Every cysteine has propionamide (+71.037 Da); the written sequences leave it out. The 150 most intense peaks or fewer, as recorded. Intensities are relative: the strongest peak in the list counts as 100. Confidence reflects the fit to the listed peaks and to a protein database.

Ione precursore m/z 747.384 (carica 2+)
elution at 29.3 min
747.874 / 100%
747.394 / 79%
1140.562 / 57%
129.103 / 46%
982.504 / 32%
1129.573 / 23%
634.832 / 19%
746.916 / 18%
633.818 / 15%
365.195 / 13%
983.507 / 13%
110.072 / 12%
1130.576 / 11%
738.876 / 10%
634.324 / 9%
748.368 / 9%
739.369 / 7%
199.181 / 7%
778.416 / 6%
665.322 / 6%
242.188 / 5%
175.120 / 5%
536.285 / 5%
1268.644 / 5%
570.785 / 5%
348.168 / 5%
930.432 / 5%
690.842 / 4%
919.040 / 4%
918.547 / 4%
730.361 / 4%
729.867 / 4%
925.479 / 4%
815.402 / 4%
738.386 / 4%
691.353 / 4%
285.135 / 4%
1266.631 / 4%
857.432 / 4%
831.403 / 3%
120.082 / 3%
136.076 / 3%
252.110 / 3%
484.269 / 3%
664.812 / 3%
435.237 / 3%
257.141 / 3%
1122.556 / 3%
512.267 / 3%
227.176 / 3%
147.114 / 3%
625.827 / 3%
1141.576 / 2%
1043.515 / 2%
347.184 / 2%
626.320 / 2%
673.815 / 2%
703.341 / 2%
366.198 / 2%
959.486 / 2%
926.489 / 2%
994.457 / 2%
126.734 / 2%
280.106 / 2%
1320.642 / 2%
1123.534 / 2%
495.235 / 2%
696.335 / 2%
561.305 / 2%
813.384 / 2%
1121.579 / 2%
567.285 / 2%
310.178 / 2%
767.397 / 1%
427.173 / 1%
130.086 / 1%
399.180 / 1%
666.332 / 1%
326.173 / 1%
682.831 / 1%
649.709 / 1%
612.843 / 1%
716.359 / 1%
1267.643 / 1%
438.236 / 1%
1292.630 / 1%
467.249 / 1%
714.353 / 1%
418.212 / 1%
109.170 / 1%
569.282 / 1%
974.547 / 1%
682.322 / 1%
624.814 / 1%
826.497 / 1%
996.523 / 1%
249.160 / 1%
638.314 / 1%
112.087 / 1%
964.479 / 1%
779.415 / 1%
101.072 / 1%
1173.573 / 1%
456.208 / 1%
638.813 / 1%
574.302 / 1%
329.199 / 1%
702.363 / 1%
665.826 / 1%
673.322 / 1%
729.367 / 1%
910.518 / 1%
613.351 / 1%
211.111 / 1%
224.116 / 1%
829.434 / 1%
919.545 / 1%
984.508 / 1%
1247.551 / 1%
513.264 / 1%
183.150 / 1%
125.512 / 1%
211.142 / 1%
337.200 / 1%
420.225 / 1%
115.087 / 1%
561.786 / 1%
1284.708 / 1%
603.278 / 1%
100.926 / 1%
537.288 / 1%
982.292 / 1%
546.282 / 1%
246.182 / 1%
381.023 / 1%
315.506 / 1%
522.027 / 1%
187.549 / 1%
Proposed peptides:
  INHFGFIETPYR (confident)
PTMs: none
Formula: C71H100N18O18
Monoisotopic mass: 1492.7463 Da
Explained intensity: 31%
Bond coverage: 10 of 11
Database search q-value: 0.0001
Observed mass: 1492.753 Da
Fragment annotation:
110.072,imm(H)
112.087,imm(R-17)
120.082,imm(F)
136.076,imm(Y)
175.120,y1
211.111,b2-17
337.200,a3
347.184,b3-18
348.168,b3-17
365.195,b3
366.198,b3 isotope
399.180,int. NHF
418.212,y3-17
435.237,y3
484.269,a4
495.235,b4-17
512.267,b4
536.285,y4
537.288,y4 isotope
569.282,b5
624.814,y10-18^2
633.818,y10^2
634.324,y10^2 isotope
665.322,y5
666.332,y5 isotope
682.322,y11-17^2
690.842,y11^2
716.359,b6
738.386,precursor-18^2
738.876,precursor-17^2
778.416,y6
779.415,y6 isotope
829.434,b7
925.479,y7
926.489,y7 isotope
964.479,y8-18
982.504,y8
983.507,y8 isotope
984.508,y8 2nd isotope
1129.573,y9
1130.576,y9 isotope
1266.631,y10
1267.643,y10 isotope

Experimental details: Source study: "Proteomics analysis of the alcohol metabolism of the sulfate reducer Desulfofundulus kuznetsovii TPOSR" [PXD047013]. Biological source: Desulfofundulus sp. TPOSR. Sample conditions: strain: TPOSR (DSM 110707); genome: GCF_011393055.1; material: cells; treatment: lactate (20 mM) as electron donor; time: mid-exponential phase. Enzyme used for proteolysis: trypsin. Spectra were recorded on Orbitrap Exploris 480 using HCD fragmentation.